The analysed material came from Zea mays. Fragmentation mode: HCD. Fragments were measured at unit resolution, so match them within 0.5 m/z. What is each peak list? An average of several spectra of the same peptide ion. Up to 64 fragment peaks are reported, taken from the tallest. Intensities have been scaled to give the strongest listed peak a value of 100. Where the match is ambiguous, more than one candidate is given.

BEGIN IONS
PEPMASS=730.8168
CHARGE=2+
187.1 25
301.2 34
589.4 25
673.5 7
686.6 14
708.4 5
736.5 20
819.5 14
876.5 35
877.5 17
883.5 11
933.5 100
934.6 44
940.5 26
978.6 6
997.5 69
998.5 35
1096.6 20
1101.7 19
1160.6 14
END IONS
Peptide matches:
#1 ADNYGGFM[Oxidation]IWDR (confidence 98%)
Modified residues: oxidation on M8; Intensity explained: 51%; Order taken from the database: A1-D2, I9-R12
Peak assignments:
ion	m/z
y(8)	997.5
y(8) M+1	998.5
b(3)	301.2
y(7)	940.5
b(2)	187.1
y(4)	589.4
y(5)	736.5
y(11)-H2O++	686.6
y(9)	1160.6
y(6)	883.5
b(7)-NH3	708.4